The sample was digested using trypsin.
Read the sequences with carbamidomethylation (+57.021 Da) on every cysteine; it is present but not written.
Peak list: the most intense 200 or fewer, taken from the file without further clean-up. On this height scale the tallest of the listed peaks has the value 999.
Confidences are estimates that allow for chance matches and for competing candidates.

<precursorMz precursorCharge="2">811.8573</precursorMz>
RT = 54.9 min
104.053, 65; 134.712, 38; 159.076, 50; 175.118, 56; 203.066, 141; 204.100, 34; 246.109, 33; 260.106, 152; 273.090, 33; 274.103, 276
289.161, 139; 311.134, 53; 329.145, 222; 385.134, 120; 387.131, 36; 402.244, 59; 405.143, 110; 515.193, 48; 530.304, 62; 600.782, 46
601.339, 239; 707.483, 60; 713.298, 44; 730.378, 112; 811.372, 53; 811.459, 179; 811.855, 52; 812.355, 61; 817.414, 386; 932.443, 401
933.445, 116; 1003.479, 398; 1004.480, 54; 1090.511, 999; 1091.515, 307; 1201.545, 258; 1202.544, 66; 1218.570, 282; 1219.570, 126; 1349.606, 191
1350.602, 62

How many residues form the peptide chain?
Number of residues: 15.

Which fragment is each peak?
immonium M 104.053; int. SA 159.076; y1 175.118; b2 203.066; a3 246.109; int. MQ 260.106; b3 274.103; y2 289.161; int. EAQ-H2O 311.134; int. EAQ 329.145; b4-H2O 387.131; y3 402.244; b4 405.143; b5-H2O 515.193; y4 530.304; y11-H2O(2+) 600.782; y5 601.339; y6 730.378; p(2+) 811.855; p(2+)+i 812.355; y7 817.414; y8 932.443; y8+i 933.445; y9 1003.479; y9+i 1004.480; y10 1090.511; y10+i 1091.515; y11-NH3 1201.545; y11-NH3+i 1202.544; y11 1218.570; y11+i 1219.570; y12 1349.606; y12+i 1350.602

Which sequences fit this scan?
SN[Deamidated]AMQSADSEAQINR
Estimated probability: 98%

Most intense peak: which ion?
The m/z 1090.511 peak is y10, meaning the last 10 residues (SADSEAQINR), charge 1+.